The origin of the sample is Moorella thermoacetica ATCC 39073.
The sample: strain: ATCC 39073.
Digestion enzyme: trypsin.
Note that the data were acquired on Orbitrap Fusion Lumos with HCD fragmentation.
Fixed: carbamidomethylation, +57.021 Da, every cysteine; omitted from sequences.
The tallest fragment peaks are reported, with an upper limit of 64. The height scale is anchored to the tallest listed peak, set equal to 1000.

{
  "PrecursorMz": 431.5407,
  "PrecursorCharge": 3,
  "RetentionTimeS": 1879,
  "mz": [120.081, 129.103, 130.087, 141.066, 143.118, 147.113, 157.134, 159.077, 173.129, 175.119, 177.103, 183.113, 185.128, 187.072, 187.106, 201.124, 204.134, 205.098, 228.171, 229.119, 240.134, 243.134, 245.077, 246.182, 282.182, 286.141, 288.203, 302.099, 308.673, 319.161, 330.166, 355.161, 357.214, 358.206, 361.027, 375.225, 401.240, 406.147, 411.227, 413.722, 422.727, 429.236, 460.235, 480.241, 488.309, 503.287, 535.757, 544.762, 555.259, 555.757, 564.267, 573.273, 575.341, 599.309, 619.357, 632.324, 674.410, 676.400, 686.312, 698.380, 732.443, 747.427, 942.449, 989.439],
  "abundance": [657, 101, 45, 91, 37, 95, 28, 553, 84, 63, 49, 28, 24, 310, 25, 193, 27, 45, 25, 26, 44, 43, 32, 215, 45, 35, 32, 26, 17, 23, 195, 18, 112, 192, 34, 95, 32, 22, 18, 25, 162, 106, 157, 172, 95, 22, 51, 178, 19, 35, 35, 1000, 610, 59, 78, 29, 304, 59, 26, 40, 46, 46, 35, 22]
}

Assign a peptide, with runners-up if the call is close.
{"FGEDEVRPMGR": 0.99}

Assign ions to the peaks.
* 175.119 = y1
* 460.235 = y4
* 308.673 = y5^2+
* 358.206 = y6^2+
* 422.727 = y7^2+
* 480.241 = y8^2+
* 544.762 = y9^2+
* 573.273 = y10^2+
* 205.098 = b2
* 599.309 = y5-NH3
* 698.380 = y6-NH3
* 413.722 = y7-H2O^2+
* 942.449 = y8-NH3
* 535.757 = y9-H2O^2+
* 564.267 = y10-H2O^2+
* 177.103 = a2
* 159.077 = internal GE-CO
* 187.072 = internal GE
* 201.124 = internal EV-CO
* 229.119 = internal EV
* 245.077 = internal ED
* 302.099 = internal GED
* 120.081 = immonium F

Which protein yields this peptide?
DNA gyrase subunit A (gyrA, Q2RMJ1), residues 680 to 690; it is shared, with other genes numbering 1.

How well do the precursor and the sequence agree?
The computed m/z is 431.5399; the error is therefore +1.8 ppm.

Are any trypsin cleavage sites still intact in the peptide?
No site was missed.

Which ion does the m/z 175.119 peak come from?
The peak at m/z 175.119 belongs to y1, i.e. the last residue (R), charge 1+.